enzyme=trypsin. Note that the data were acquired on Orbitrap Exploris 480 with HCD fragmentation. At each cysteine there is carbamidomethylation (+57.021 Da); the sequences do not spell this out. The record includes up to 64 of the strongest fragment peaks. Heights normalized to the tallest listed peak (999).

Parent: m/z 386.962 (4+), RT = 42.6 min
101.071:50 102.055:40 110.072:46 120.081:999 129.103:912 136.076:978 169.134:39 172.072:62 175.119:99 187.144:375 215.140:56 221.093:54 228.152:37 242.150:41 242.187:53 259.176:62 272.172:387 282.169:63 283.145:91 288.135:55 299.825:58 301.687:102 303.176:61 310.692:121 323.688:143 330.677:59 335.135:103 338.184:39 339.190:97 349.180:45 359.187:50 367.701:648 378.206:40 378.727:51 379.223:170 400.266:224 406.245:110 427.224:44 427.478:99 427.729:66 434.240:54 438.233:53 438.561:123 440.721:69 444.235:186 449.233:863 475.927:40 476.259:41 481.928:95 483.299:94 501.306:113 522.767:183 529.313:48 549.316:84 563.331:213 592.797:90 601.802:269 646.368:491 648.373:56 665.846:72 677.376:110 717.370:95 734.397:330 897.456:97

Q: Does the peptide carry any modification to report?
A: None to report.

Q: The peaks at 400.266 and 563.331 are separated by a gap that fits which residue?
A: The match is tyrosine (Y): gap 163.065, residue mass 163.063.

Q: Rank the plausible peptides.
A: TLKGTFYGNYKPR [secure]

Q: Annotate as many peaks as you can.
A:
  120.081 immonium F
  136.076 immonium Y
  449.233 y7(2+)
  367.701 y6(2+)
  272.172 y2
  187.144 a2
  734.397 y6
  601.802 y10(2+)
  400.266 y3
  563.331 y4
  444.235 y11(3+)
  522.767 y8(2+)
  501.306 b5
  677.376 y5
  335.135 internal-YGN
  175.119 y1
  897.456 y7
  339.190 y5(2+)
  717.370 y6-NH3
  481.928 y12(3+)
  483.299 b5-H2O
  592.797 y10-H2O(2+)
  665.846 y11(2+)
  440.721 y7-NH3(2+)
  282.169 y4(2+)
  172.072 internal-GN
  330.677 y5-NH3(2+)
  299.825 y7(3+)
  215.140 b2
  648.373 b6
  221.093 internal-YG
  434.240 internal-KGTF
  242.187 internal-LK
  359.187 y6-NH3(2+)
  242.150 b5-H2O(2+)

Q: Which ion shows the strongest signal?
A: The ion observed at m/z 120.081 is immonium F. It represents the immonium ion of phenylalanine.

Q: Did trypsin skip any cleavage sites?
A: 1: after K3.